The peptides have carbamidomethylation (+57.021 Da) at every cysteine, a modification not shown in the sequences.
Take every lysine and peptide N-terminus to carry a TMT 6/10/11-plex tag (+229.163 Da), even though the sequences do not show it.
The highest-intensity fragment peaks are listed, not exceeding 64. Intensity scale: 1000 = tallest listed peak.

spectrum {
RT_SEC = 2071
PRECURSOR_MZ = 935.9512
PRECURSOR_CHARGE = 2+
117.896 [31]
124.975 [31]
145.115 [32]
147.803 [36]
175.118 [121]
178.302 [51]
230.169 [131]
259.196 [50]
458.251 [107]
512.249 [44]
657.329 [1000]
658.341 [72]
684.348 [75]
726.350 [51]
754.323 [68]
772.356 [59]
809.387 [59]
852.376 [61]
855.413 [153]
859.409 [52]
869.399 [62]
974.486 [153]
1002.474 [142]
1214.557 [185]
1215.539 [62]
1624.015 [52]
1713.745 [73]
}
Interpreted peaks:
175.118	y1
657.329	y7
772.356	y8
869.399	y9
458.251	b4
684.348	b6
855.413	b9
1002.474	b10
1214.557	b12
512.249	y5-NH3
852.376	y9-NH3
259.196	a1
974.486	a10
230.169	tag ion
What it could be:
- GGGGPEGGGFPN[Deamidated]GAGPAER, good, 90%
Theoretical neutral mass: 1869.8808 Da
Error: +3.7 ppm
Explained intensity: 78%
Bond coverage: 7 of 18
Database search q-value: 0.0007
Observed mass: 1869.888 Da

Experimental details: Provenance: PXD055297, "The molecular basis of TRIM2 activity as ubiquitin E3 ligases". Species in the dataset: Homo sapiens and Mus musculus. Sample details: method: TMT isobaric labelling, high pH reversed-phase fractionation, nanoLC-MS/MS DDA; fraction: fraction 3. The protease used was trypsin. Which fragmentation method? HCD.